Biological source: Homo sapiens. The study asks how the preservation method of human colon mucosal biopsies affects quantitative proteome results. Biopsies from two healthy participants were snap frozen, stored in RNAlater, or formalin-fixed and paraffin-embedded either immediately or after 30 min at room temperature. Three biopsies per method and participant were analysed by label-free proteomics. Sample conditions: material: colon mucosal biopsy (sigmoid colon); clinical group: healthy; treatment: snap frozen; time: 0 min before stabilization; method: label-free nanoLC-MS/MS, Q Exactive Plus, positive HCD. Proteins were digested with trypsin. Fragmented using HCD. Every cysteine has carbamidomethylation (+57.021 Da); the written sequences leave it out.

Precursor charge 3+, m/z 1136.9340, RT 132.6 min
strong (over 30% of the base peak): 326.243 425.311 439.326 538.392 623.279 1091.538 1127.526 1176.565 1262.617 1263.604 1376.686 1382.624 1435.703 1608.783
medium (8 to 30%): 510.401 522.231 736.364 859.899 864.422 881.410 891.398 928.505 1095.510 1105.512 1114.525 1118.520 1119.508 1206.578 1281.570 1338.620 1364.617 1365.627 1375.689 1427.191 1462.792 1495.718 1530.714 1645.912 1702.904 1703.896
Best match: LLVLVPPSKPECGIEGETIIGNNIQLTCQSK via the M+1 peak
Posterior probability: 65%
Close rivals: LLVLVPPSKPECGIEGETIIGN[+0.9840]NIQLTCQSK [20%]
From protein: Cell surface A33 antigen (GPA33, Q99795); Protein positions: 135-165; Species: Homo sapiens
Peak labels, assuming the first:
326.24	b3
425.31	int LVLV
439.33	b4
510.40	a5
522.23	y4
538.39	b5
623.28	y5
736.36	y6
864.42	y7
1091.54	y9
1262.62	y11
1375.69	y12
1376.69	y12 M+1
1427.19	y26-NH3²⁺
1435.70	y26²⁺